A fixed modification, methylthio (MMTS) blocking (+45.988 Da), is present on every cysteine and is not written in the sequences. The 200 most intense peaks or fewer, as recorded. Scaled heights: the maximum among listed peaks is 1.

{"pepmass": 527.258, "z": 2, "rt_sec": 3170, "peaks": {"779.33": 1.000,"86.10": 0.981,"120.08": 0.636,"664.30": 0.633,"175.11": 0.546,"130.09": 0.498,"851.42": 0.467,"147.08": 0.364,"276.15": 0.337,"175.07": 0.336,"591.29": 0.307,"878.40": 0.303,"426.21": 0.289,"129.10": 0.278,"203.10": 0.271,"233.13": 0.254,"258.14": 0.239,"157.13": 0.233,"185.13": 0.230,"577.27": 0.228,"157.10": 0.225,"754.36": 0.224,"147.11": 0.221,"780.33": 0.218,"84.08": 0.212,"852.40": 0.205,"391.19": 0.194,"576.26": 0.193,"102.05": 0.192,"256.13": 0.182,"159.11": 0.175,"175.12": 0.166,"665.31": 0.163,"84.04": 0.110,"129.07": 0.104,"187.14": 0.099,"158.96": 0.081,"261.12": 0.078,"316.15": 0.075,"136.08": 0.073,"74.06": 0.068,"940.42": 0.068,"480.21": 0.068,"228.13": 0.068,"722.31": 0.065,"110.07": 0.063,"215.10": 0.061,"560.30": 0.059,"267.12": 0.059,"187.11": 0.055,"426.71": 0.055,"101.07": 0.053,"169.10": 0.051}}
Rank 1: TTPYSIDEK (confidence 0.99)
Modified residues: none | Calculated monoisotopic mass: 1052.5026 Da | Bonds covered: 5 of 8
Peaks accounted for: a1 = 74.06; immonium E-H2O = 84.04; immonium K-NH3 = 84.08; immonium L/I = 86.10; immonium E = 102.05; y1-H2O = 129.10; y1-NH3 = 130.09; immonium Y = 136.08; y1 = 147.11; a2 = 175.11; b2 = 203.10; y2-H2O = 258.14; y2 = 276.15; int. SID = 316.15; y7^2 = 426.21; y7^2+i = 426.71; int. PYSID = 576.26; y5 = 591.29; y6 = 754.36; y7 = 851.42
Probably mixed in: SSVDSWSER, charge 2, m/z 526.74; its peaks: b2 = 175.07; y1 = 175.12; y3 = 391.19; y4 = 577.27; y5 = 664.30; y6 = 779.33; y7 = 878.40

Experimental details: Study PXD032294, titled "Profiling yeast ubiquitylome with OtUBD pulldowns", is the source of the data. Sampled organism(s): Saccharomyces cerevisiae. The sample: material: whole cell lysate, affinity pulldown eluate; medium: YPD; time: mid-exponential phase. Enzyme used for proteolysis: trypsin. The experiment used Q Exactive as its mass spectrometer.